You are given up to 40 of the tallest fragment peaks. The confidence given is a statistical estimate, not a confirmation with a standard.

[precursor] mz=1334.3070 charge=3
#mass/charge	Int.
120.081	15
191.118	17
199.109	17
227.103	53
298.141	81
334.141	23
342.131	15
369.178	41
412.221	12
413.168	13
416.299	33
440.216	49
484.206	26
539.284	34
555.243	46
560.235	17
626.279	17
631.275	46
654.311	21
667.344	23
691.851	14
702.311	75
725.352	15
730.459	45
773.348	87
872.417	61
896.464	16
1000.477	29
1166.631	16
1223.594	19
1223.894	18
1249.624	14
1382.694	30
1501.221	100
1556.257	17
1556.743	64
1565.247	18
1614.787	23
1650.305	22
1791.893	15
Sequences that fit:
- AFDPEAAAVQPYQDQTYQSVYFVSESFSDAKDKLR: highly likely
Calculated mass: 3999.8803 Da | Share of listed intensity explained: 81% | Bonds covered: 12 of 34 | From protein: Tyrosine 3-monooxygenase (TH, P07101) | Taxon: Homo sapiens | Order not fixed by the main ion series: A1-D3, P4-E5, P11-D14, Q15-V20, Y21-V23, S24-D29, A30-D32, K33-R35
Identified fragments: 120.081 (immonium F) | 191.118 (a(2)) | 199.109 (PE-CO internal) | 227.103 (PE internal) | 298.141 (PEA internal) | 334.141 (b(3)) | 342.131 (DPE internal) | 369.178 (PEAA internal) | 413.168 (DPEA internal) | 416.299 (y(3)) | 440.216 (PEAAA internal) | 539.284 (PEAAAV internal) | 560.235 (b(5)) | 631.275 (b(6)) | 691.851 (y(12)++) | 702.311 (b(7)) | 730.459 (y(6)) | 773.348 (b(8)) | 872.417 (b(9)) | 1000.477 (b(10)) | 1249.624 (y(21)++) | 1382.694 (y(12)) | 1501.221 (y(25)++) | 1556.743 (y(26)-NH3++) | 1565.247 (y(26)++) | 1614.787 (y(27)++) | 1650.305 (y(28)++) | 1791.893 (y(15))

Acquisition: Sample organism: Homo sapiens. Digested with trypsin. Precursors were fragmented using HCD.